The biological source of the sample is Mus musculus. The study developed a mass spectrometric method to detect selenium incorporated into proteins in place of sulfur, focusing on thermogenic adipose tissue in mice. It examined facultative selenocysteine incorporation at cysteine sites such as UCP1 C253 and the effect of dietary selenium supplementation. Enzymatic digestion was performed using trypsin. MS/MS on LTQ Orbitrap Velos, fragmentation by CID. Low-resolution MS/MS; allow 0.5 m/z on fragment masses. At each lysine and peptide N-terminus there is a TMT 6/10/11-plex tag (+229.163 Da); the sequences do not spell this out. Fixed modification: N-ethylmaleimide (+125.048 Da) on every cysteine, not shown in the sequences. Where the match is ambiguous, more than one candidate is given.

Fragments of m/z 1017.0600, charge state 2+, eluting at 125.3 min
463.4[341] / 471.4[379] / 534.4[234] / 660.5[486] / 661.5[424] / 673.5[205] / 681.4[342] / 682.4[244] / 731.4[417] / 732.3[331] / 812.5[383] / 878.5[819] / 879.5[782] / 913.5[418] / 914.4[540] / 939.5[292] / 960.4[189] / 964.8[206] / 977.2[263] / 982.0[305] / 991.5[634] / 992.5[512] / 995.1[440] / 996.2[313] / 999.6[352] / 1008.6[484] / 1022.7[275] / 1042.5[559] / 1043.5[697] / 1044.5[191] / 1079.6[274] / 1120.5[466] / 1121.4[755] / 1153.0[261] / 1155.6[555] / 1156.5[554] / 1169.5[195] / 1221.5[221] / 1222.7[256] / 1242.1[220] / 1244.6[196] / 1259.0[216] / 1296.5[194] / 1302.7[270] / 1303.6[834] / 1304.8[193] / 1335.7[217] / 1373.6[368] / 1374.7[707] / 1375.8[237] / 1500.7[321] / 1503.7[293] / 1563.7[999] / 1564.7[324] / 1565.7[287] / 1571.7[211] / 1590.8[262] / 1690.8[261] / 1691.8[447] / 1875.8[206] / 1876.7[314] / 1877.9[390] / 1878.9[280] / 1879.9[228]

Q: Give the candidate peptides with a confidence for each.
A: LTSEAFIETMFASK
Conf.: 99%

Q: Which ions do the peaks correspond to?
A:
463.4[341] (y2) / 471.4[379] (n/a) / 534.4[234] (y3) / 660.5[486] (b4) / 661.5[424] (n/a) / 673.5[205] (n/a) / 681.4[342] (y4) / 682.4[244] (n/a) / 731.4[417] (b5) / 732.3[331] (n/a) / 812.5[383] (y5) / 878.5[819] (b6) / 879.5[782] (n/a) / 913.5[418] (y6) / 914.4[540] (n/a) / 939.5[292] (n/a) / 960.4[189] (n/a) / 964.8[206] (n/a) / 977.2[263] (n/a) / 982.0[305] (n/a) / 991.5[634] (b7) / 992.5[512] (b7 13C) / 995.1[440] (n/a) / 996.2[313] (n/a) / 999.6[352] (n/a) / 1008.6[484] (n/a) / 1022.7[275] (n/a) / 1042.5[559] (y7) / 1043.5[697] (n/a) / 1044.5[191] (n/a) / 1079.6[274] (n/a) / 1120.5[466] (b8) / 1121.4[755] (n/a) / 1153.0[261] (n/a) / 1155.6[555] (y8) / 1156.5[554] (n/a) / 1169.5[195] (n/a) / 1221.5[221] (b9) / 1222.7[256] (n/a) / 1242.1[220] (n/a) / 1244.6[196] (n/a) / 1259.0[216] (n/a) / 1296.5[194] (n/a) / 1302.7[270] (y9) / 1303.6[834] (n/a) / 1304.8[193] (n/a) / 1335.7[217] (n/a) / 1373.6[368] (y10) / 1374.7[707] (n/a) / 1375.8[237] (n/a) / 1500.7[321] (n/a) / 1503.7[293] (n/a) / 1563.7[999] (n/a) / 1564.7[324] (n/a) / 1565.7[287] (n/a) / 1571.7[211] (y12-H2O) / 1590.8[262] (n/a) / 1690.8[261] (y13) / 1691.8[447] (n/a) / 1875.8[206] (n/a) / 1876.7[314] (n/a) / 1877.9[390] (n/a) / 1878.9[280] (n/a) / 1879.9[228] (n/a)

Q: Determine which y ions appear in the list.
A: y2, y3, y4, y5, y6, y7, y8, y9, y10 and y13.